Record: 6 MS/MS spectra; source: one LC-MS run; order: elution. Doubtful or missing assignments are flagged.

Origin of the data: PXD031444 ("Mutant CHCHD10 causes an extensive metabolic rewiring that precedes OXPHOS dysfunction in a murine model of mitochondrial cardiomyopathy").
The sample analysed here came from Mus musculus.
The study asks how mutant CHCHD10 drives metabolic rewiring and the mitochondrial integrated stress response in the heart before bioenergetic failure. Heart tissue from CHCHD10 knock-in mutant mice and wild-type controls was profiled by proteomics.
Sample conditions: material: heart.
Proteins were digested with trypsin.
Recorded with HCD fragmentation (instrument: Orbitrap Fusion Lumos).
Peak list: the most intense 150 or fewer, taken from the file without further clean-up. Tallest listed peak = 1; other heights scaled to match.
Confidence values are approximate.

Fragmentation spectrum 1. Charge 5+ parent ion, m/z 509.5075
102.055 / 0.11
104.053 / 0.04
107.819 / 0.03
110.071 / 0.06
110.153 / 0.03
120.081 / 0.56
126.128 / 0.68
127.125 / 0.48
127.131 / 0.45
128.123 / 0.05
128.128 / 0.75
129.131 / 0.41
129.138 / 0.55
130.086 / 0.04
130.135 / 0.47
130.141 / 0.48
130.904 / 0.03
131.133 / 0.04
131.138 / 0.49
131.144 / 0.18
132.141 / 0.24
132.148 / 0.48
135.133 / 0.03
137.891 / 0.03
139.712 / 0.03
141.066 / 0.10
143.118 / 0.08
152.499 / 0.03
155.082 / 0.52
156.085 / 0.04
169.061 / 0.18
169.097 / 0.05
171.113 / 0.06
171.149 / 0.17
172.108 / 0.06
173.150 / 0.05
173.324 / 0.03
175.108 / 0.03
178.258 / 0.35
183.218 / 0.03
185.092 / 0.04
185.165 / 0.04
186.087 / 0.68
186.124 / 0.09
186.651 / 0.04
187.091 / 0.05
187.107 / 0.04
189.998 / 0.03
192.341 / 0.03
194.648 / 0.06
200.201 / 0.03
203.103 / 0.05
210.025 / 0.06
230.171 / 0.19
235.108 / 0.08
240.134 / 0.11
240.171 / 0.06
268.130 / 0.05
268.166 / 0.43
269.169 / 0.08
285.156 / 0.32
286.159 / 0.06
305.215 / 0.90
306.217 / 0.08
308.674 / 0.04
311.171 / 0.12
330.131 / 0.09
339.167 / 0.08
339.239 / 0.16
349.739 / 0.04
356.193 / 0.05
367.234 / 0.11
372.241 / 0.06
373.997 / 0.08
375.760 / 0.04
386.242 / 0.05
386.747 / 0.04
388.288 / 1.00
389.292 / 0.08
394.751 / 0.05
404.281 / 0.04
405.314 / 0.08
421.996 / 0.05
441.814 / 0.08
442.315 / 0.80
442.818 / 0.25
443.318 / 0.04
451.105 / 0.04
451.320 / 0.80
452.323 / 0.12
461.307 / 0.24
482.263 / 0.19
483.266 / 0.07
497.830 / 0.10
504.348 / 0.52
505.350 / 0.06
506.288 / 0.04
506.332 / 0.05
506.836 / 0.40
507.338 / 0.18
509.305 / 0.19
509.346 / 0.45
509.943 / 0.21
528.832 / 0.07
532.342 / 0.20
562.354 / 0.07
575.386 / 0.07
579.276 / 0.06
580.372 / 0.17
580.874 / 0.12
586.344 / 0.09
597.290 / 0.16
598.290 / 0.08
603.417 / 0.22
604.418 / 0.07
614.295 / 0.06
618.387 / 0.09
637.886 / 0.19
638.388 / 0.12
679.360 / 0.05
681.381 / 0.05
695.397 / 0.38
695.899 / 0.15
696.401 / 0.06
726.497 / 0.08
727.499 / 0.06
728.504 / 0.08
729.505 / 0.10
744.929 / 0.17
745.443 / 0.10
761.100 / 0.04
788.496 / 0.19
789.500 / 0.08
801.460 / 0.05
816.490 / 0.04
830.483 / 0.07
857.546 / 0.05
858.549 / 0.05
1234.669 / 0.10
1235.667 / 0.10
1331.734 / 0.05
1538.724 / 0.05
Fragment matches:
102.055 imm. E
120.081 imm. F
126.128 reporter ion
127.125 reporter ion
127.131 reporter ion
128.123 reporter ion
128.128 reporter ion
129.131 reporter ion
129.138 reporter ion
130.135 reporter ion
130.141 reporter ion
131.133 reporter ion
131.138 reporter ion
131.144 reporter ion
132.141 reporter ion
132.148 reporter ion
169.061 b2-NH3
186.087 b2
187.091 b2 iso1
268.130 b3-NH3
268.166 internal-PGL
269.169 internal-PGL iso1
285.156 b3
286.159 b3 iso1
305.215 tag ion
306.217 tag ion iso1
330.131 internal-VDD
339.167 b4-NH3
356.193 b4
367.234 internal-PGLV
386.242 b5-NH3^2
386.747 b5-NH3^2 iso1
394.751 b5^2
442.315 y2^2
442.818 y2^2 iso1
443.318 y2^2 iso2
451.320 y1
452.323 y1 iso1
482.263 internal-PGLVD
483.266 internal-PGLVD iso1
497.830 y3-H2O^2
506.836 y3^2
507.338 y3^2 iso1
580.372 y4^2
580.874 y4^2 iso1
597.290 internal-PGLVDD
598.290 internal-PGLVDD iso1
603.417 internal-VAK[TMTpro]
604.418 internal-VAK[TMTpro] iso1
637.886 y5^2
638.388 y5^2 iso1
695.397 y6^2
695.899 y6^2 iso1
696.401 y6^2 iso2
744.929 y7^2
788.496 b5
789.500 b5 iso1
Best match: ANVAK[TMTpro]PGLVDDFEK[TMTpro]K[TMTpro] (near certain)
Protein: ATP synthase peripheral stalk subunit d, mitochondrial (Atp5pd, Q9DCX2)
Order not shown by the fragments: A1-N2, P6-L8

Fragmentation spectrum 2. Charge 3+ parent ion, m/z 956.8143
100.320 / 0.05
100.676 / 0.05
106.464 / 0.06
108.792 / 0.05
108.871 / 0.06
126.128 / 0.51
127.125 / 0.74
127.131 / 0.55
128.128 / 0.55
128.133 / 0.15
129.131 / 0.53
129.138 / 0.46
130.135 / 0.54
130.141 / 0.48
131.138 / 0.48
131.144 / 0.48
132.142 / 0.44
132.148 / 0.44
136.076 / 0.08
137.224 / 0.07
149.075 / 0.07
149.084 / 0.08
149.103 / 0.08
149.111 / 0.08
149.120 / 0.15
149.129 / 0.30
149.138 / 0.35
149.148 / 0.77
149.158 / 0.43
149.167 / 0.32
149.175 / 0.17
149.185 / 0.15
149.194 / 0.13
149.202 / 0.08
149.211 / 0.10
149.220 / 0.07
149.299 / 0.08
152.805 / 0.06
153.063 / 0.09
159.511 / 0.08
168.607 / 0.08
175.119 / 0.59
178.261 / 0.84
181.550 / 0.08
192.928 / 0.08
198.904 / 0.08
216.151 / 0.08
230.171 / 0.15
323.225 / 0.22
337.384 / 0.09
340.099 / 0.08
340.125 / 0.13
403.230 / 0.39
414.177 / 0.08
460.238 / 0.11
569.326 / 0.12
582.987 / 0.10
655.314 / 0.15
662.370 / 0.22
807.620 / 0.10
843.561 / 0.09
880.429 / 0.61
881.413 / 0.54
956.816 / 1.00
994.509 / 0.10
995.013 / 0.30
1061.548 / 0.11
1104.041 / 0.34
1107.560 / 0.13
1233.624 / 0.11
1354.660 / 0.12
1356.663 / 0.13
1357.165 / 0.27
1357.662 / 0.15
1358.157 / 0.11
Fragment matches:
126.128 reporter ion
127.125 reporter ion
127.131 reporter ion
128.128 reporter ion
128.133 reporter ion
129.131 reporter ion
129.138 reporter ion
130.135 reporter ion
130.141 reporter ion
131.138 reporter ion
131.144 reporter ion
132.142 reporter ion
132.148 reporter ion
175.119 y1
403.230 y3
655.314 y5
662.370 b3
880.429 y7
956.816 p^3
995.013 b15^2
1061.548 b7
1104.041 y19^2
1107.560 b17^2
1233.624 b19^2
Best match: [TMTpro]-EIDQEAAVEVSQ[Deamidated]LRDPQHDLDR (toss-up) or [TMTpro]-EIDQEAAVEVSQLRDPQ[Deamidated]HDLDR (long shot)

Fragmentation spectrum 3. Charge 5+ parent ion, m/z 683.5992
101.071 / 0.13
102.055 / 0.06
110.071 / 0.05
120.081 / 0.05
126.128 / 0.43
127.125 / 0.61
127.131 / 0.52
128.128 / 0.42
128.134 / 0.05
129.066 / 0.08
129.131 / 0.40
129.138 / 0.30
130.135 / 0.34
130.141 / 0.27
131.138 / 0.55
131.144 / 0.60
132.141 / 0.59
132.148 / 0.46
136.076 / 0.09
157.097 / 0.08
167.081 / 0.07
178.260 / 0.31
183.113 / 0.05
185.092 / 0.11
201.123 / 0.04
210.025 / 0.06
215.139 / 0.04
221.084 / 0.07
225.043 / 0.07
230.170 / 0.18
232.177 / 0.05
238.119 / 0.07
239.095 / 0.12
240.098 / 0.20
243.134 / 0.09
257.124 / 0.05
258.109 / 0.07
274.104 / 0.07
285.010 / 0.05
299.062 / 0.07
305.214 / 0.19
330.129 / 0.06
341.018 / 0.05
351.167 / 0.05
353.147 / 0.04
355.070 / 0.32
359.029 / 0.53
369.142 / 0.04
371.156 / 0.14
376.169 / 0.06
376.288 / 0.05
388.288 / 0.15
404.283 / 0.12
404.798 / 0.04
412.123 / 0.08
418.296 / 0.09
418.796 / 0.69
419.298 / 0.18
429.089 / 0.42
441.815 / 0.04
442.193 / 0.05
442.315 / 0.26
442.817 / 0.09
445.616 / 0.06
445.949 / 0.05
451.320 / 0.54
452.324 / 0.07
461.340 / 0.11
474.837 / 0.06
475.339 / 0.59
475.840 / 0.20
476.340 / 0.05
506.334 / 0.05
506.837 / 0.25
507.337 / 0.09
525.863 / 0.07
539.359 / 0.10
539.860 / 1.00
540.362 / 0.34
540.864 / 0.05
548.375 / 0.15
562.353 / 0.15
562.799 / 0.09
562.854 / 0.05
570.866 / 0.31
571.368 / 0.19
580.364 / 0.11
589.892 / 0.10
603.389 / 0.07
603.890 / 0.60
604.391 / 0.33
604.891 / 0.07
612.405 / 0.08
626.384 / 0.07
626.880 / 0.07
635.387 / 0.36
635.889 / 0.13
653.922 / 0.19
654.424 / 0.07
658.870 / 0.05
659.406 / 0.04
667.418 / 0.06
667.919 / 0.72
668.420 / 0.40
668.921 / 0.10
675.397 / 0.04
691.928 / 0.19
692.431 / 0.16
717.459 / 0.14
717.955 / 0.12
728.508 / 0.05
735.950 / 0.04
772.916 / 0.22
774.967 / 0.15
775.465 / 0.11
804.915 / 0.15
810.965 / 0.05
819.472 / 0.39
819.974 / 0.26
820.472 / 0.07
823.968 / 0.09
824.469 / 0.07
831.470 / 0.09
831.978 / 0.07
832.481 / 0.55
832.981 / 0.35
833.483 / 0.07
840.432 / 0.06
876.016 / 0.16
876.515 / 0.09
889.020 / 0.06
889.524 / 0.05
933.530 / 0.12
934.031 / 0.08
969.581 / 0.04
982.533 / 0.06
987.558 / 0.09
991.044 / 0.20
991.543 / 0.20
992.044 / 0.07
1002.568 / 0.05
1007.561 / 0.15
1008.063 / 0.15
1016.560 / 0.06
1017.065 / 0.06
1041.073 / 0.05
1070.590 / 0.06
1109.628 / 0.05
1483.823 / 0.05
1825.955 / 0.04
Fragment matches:
101.071 imm. Q
102.055 imm. E
126.128 reporter ion
127.125 reporter ion
127.131 reporter ion
128.128 reporter ion
128.134 reporter ion
129.131 reporter ion
129.138 reporter ion
130.135 reporter ion
130.141 reporter ion
131.138 reporter ion
131.144 reporter ion
132.141 reporter ion
132.148 reporter ion
183.113 internal-SL-H2O
201.123 internal-SL
215.139 internal-LE-CO
240.098 internal-EQ-H2O
243.134 internal-LE
257.124 internal-QQ
258.109 internal-EQ
305.214 tag ion
330.129 internal-VDD
376.288 a1
404.283 b1
418.796 b2^2
419.298 b2^2 iso1
442.315 y2^2
442.817 y2^2 iso1
451.320 y1
452.324 y1 iso1
475.339 b3^2
475.840 b3^2 iso1
476.340 b3^2 iso2
506.837 y3^2
507.337 y3^2 iso1
539.860 b4^2
540.362 b4^2 iso1
540.864 b4^2 iso2
562.353 y4-NH3^2
562.854 y4-NH3^2 iso1
570.866 y4^2
571.368 y4^2 iso1
603.890 b5^2
604.391 b5^2 iso1
604.891 b5^2 iso2
626.384 y5-H2O^2
626.880 y5-H2O^2 iso1
635.387 y5^2
635.889 y5^2 iso1
659.406 b6-NH3^2
667.919 b6^2
668.420 b6^2 iso1
668.921 b6^2 iso2
691.928 y6^2
692.431 y6^2 iso1
717.459 b7^2
717.955 b7^2 iso1
774.967 b8^2
775.465 b8^2 iso1
810.965 y9-NH3^2
819.472 y9^2
819.974 y9^2 iso1
820.472 y9^2 iso2
823.968 b9-NH3^2
824.469 b9-NH3^2 iso1
832.481 b9^2
832.981 b9^2 iso1
833.483 b9^2 iso2
876.016 y10^2
876.515 y10^2 iso1
889.020 b10^2
889.524 b10^2 iso1
933.530 y11^2
934.031 y11^2 iso1
982.533 y12-NH3^2
991.044 y12^2
991.543 y12^2 iso1
992.044 y12^2 iso2
1007.561 b13-H2O^2
1008.063 b13-H2O^2 iso1
1016.560 b13^2
1017.065 b13^2 iso1
Best match: [TMTpro]-VK[TMTpro]LEQQVDDLE[Dehydrated]GSLEQEK[TMTpro]K[TMTpro] (toss-up) or [TMTpro]-VK[TMTpro]LEQQVDDLEGS[Dehydrated]LEQEK[TMTpro]K[TMTpro] (long shot)

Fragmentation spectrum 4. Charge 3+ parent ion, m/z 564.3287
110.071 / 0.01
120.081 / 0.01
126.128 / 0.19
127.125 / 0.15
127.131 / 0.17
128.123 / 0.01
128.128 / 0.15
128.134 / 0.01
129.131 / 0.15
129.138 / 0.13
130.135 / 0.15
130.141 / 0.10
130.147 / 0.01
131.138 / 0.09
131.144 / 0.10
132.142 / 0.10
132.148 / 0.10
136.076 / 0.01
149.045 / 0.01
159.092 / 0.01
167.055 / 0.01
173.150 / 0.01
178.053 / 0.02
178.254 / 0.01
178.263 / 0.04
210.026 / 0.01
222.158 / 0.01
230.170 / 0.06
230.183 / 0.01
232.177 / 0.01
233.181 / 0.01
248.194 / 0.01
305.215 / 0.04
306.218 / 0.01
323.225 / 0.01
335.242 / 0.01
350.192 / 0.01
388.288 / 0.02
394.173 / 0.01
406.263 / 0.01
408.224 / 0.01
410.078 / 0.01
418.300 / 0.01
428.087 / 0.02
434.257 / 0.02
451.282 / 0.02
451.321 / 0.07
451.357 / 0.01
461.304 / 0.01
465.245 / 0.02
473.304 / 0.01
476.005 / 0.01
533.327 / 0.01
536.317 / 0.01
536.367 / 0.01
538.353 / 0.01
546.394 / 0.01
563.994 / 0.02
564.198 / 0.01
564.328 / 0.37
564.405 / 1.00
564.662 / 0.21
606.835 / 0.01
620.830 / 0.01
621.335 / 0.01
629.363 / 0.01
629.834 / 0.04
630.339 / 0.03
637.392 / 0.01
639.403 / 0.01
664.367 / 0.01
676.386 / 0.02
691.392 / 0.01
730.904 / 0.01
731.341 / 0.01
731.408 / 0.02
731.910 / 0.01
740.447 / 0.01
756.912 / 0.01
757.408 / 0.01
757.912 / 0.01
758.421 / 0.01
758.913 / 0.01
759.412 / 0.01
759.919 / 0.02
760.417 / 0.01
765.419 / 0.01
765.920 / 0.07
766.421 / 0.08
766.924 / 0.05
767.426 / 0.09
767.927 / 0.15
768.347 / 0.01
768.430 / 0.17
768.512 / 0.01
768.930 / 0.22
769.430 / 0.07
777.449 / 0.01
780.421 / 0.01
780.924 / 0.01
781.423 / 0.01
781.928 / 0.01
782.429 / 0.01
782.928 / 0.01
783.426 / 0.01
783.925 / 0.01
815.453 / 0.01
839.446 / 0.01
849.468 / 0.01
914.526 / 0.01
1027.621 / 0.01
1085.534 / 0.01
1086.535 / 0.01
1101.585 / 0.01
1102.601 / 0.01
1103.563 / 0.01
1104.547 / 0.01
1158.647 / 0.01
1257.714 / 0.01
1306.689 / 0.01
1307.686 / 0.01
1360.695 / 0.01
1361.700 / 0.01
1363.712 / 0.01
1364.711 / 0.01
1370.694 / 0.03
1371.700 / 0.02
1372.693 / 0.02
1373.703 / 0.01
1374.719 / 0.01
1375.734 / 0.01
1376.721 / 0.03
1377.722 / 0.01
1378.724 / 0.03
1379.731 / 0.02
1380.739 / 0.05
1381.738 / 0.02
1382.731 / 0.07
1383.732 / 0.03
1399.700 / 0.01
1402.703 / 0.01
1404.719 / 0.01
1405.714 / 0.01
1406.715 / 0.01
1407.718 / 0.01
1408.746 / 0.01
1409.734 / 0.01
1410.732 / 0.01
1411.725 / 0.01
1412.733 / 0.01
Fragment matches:
126.128 reporter ion
127.125 reporter ion
127.131 reporter ion
128.123 reporter ion
128.128 reporter ion
128.134 reporter ion
129.131 reporter ion
129.138 reporter ion
130.135 reporter ion
130.141 reporter ion
130.147 reporter ion
131.138 reporter ion
131.144 reporter ion
132.142 reporter ion
132.148 reporter ion
305.215 tag ion
306.218 tag ion iso1
406.263 a1
434.257 b1
451.321 y1
533.327 b2
564.328 p^3
564.662 p^3 iso1
629.363 y9^2
664.367 b3
777.449 b4
815.453 y5
914.526 y6
1027.621 y7
1158.647 y8
1257.714 y9
Best match: [TMTpro]-EVMIVGVGEK[TMTpro] + a sodium ion in place of a proton (+21.982 Da) (site open) (toss-up)

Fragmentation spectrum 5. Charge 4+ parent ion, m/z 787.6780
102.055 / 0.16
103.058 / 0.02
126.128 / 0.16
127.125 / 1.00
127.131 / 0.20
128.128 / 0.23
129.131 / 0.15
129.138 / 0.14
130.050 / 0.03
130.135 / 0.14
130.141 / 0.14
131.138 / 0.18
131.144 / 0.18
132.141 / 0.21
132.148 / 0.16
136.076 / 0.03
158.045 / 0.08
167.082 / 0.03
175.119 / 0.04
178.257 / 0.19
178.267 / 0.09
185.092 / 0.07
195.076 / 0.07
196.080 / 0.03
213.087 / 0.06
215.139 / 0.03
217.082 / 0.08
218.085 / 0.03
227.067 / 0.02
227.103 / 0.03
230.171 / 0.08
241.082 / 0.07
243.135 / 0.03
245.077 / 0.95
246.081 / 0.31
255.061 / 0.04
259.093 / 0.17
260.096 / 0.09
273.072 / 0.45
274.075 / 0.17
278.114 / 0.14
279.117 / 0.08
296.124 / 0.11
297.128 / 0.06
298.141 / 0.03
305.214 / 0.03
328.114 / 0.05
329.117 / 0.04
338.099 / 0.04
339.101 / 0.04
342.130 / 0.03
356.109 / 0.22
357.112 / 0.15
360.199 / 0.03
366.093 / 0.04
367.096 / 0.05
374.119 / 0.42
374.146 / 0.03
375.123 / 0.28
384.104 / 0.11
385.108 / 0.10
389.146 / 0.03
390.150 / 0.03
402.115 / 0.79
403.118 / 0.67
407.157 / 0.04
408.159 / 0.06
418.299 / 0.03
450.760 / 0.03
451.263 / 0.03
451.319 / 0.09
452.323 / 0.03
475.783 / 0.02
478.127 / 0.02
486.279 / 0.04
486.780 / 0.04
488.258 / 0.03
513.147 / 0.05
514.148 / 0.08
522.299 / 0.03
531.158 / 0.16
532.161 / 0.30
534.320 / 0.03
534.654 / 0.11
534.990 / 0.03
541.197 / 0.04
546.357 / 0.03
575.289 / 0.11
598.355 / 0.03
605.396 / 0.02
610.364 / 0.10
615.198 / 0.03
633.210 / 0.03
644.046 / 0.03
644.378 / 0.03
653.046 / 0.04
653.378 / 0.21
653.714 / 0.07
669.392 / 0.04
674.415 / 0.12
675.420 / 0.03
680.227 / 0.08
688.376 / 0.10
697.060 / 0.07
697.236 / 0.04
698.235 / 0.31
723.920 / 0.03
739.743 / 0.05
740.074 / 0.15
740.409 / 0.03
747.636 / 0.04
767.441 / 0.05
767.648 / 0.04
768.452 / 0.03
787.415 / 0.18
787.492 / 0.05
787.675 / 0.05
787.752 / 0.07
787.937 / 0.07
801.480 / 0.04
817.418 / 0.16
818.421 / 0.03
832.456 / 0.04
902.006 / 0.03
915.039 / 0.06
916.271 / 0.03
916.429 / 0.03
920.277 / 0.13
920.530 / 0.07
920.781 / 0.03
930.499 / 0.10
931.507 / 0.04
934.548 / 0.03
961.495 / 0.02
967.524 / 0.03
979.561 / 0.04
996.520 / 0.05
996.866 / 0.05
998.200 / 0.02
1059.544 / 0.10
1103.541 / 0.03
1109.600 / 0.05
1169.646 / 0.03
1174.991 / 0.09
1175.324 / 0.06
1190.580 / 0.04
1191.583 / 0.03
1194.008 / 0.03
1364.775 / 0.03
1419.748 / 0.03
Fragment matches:
102.055 imm. E
103.058 imm. E iso1
126.128 reporter ion
127.125 reporter ion
127.131 reporter ion
128.128 reporter ion
129.131 reporter ion
129.138 reporter ion
130.135 reporter ion
130.141 reporter ion
131.138 reporter ion
131.144 reporter ion
132.141 reporter ion
132.148 reporter ion
175.119 y1
305.214 tag ion
360.199 y3
488.258 y4
534.654 b6^3
534.990 b6^3 iso1
575.289 y5
610.364 b8^3
653.378 b9^3
653.714 b9^3 iso1
688.376 y6
697.060 b10^3
740.074 b11^3
740.409 b11^3 iso1
787.675 p^4
801.480 b6^2
817.418 y7
818.421 y7 iso1
915.039 b8^2
930.499 y8
931.507 y8 iso1
979.561 b9^2
1059.544 y9
1109.600 b11^2
1190.580 y10
1191.583 y10 iso1
Best match: [TMTpro]-K[TMTpro]K[TMTpro]MEGDLNEMEIQ[Deamidated]LSQANR (near certain)
Order not shown by the fragments: K1-D6, L7-N8, A17-N18

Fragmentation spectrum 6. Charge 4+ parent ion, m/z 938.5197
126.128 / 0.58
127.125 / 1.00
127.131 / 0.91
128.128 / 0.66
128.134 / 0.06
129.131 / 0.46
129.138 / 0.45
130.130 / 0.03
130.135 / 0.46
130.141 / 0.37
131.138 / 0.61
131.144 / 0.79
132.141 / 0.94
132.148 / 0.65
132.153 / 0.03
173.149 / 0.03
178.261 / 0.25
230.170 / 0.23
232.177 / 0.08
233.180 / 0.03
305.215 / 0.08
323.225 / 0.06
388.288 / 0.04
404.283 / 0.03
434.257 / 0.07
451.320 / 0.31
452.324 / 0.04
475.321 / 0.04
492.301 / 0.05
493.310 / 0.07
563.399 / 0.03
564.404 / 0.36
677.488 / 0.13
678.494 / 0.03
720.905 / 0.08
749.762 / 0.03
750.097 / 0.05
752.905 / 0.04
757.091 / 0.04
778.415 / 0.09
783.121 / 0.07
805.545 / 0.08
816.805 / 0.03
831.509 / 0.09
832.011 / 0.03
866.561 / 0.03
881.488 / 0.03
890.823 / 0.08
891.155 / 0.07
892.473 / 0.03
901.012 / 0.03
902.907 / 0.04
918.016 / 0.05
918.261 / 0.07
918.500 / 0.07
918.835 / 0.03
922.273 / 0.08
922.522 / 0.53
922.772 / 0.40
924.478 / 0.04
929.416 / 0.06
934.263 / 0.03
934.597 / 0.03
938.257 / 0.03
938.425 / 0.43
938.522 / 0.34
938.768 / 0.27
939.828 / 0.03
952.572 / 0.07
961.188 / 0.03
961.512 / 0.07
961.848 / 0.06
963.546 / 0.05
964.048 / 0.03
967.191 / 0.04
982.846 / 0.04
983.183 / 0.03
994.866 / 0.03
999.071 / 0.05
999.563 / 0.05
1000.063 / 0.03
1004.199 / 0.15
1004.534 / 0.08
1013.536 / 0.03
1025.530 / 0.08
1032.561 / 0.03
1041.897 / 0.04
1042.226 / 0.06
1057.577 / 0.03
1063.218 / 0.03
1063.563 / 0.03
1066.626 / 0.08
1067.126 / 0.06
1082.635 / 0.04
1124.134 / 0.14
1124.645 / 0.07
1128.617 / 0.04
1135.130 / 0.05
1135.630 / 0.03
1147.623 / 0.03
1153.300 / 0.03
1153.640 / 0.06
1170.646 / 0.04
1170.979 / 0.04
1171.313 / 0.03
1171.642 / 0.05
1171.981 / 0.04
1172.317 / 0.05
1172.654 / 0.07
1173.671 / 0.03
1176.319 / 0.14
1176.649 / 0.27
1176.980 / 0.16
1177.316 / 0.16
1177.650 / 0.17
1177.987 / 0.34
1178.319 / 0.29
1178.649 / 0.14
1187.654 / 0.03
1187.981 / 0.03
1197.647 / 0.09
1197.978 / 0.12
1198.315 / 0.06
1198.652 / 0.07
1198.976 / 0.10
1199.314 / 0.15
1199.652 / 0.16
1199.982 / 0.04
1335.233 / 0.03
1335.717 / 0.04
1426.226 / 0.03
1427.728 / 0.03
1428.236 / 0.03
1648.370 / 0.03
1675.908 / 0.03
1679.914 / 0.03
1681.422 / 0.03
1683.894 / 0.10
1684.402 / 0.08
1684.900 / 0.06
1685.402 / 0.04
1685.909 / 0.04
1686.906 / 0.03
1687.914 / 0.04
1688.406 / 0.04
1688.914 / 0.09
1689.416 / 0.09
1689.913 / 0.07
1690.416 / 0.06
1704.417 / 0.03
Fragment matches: none made
Best match: none found